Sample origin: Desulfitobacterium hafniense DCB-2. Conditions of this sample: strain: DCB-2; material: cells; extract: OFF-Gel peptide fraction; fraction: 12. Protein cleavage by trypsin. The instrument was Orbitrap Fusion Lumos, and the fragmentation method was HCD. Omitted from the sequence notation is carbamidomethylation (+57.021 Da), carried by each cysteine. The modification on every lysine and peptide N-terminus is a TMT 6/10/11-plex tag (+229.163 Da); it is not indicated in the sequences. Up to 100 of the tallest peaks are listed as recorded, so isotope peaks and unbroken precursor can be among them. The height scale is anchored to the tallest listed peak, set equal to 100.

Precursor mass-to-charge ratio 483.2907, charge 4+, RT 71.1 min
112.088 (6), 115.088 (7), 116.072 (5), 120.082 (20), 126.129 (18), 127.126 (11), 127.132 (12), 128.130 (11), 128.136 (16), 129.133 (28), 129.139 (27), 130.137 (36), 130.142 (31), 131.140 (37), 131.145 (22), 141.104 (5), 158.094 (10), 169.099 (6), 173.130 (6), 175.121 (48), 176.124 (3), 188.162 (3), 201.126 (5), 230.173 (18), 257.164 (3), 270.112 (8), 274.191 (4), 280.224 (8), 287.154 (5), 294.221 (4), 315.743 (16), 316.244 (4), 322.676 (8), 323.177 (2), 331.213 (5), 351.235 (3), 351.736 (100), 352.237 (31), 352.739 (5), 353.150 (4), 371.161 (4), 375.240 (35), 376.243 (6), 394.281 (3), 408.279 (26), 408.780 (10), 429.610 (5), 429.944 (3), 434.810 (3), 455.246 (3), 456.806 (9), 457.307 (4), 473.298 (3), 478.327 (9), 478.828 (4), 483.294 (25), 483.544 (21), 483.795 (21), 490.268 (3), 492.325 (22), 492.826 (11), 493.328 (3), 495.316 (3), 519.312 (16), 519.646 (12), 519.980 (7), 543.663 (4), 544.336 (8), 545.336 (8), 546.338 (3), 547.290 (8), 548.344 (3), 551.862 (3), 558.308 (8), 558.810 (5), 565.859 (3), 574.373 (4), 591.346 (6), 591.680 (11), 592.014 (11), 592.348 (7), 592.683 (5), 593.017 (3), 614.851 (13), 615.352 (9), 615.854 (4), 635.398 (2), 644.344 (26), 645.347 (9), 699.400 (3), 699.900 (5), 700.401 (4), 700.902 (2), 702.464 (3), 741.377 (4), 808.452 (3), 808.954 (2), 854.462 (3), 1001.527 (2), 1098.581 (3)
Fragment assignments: 112.088 [Imm-R-NH3], 120.082 [Imm-F], 126.129 [tag reporter], 127.126 [tag reporter], 127.132 [tag reporter], 128.130 [tag reporter], 128.136 [tag reporter], 129.133 [tag reporter], 129.139 [tag reporter], 130.137 [tag reporter], 130.142 [tag reporter], 131.140 [tag reporter], 131.145 [tag reporter], 141.104 [internal-PA-CO], 158.094 [y(1)-NH3], 169.099 [internal-PA], 173.130 [internal-TV-CO], 175.121 [y(1)], 176.124 [y(1)+i], 201.126 [internal-TV], 230.173 [tag ion], 257.164 [y(2)-NH3], 270.112 [internal-PGD], 274.191 [y(2)], 294.221 [b(1)^2], 322.676 [y(6)^2], 323.177 [y(6)^2+i], 351.736 [b(2)^2], 352.237 [b(2)^2+i], 352.739 [b(2)^2+2i], 371.161 [internal-PGDT], 375.240 [y(3)], 376.243 [y(3)+i], 408.279 [b(3)^2], 408.780 [b(3)^2+i], 429.610 [b(7)^3], 429.944 [b(7)^3+i], 456.806 [b(4)^2], 457.307 [b(4)^2+i], 483.294 [precursor^4], 483.544 [precursor^4+i], 483.795 [precursor^4+2i], 490.268 [y(4)], 492.325 [b(5)^2], 492.826 [b(5)^2+i], 493.328 [b(5)^2+2i], 519.312 [b(10)^3], 519.646 [b(10)^3+i], 519.980 [b(10)^3+2i], 547.290 [y(5)], 558.308 [y(10)^2], 558.810 [y(10)^2+i], 565.859 [b(6)^2], 614.851 [y(11)^2], 615.352 [y(11)^2+i], 615.854 [y(11)^2+2i], 635.398 [b(7)-NH3^2], 644.344 [y(6)], 645.347 [y(6)+i], 702.464 [b(2)], 1001.527 [y(9)-NH3], 1098.581 [y(10)-NH3]
Proposed peptides:
1. KDLPAFRPGDTVR, firm, 99%
PTMs: only the fixed ones
Calculated monoisotopic mass: 1929.1202 Da
Error: +7.0 ppm
Backbone bonds with an ion: 12 of 12
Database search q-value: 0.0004
Source protein: Large ribosomal subunit protein bL19 (rplS, B8FRL1)
Location: 14-26
Measured neutral mass: 1929.134 Da
Stretches of unproven order: none